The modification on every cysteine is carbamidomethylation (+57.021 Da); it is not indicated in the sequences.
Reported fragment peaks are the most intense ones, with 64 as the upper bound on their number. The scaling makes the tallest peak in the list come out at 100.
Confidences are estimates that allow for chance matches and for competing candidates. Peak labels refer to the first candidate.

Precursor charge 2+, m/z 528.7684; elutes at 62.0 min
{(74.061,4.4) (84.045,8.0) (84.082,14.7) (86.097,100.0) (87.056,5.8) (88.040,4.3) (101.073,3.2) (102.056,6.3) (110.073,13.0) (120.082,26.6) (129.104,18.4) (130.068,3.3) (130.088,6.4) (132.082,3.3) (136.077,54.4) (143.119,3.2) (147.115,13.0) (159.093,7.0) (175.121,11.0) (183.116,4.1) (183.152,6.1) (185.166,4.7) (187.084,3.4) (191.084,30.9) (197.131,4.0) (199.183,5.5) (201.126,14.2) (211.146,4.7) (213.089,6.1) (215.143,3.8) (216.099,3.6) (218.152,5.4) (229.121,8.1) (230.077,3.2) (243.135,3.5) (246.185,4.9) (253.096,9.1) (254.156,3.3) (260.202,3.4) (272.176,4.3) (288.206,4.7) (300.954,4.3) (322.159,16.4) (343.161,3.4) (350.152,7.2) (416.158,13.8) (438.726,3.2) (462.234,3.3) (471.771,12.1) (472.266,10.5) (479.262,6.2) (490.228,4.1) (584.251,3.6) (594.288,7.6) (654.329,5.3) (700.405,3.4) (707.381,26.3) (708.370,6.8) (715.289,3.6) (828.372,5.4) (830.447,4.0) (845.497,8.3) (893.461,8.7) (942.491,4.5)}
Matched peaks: 147.12 (y1 +K); 218.15 (y2 +A); 479.26 (y4 +NF); 594.29 (y5 +D); 707.38 (y6 +L); 893.46 (y7 +W); 350.15 (b2 +YW); 129.10 (y1-H2O); 130.09 (y1-NH3); 201.13 (y2-NH3); 462.23 (y4-NH3); 438.73 (y7-NH3(2+)); 322.16 (a2); 229.12 (int(LD)); 343.16 (int(LDN)); 84.08 (immonium K-NH3); 86.10 (immonium L/I); 87.06 (immonium N); 88.04 (immonium D); 120.08 (immonium F); 136.08 (immonium Y); 159.09 (immonium W)
Sequence: YWLDNFAK
Posterior probability: 0.99
Elemental formula: C52H69N11O13
Theoretical neutral mass: 1055.5076 Da
Mass error: +13.8 ppm
Intensity explained: 58%
Bond coverage: 6 of 7

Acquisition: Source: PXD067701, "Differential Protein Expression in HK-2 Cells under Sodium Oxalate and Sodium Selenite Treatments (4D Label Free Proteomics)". Species sampled: Homo sapiens. Sample details: strain: HK-2; material: cells. Proteins were digested with trypsin. MS instrument: Q Exactive | fragmentation: HCD.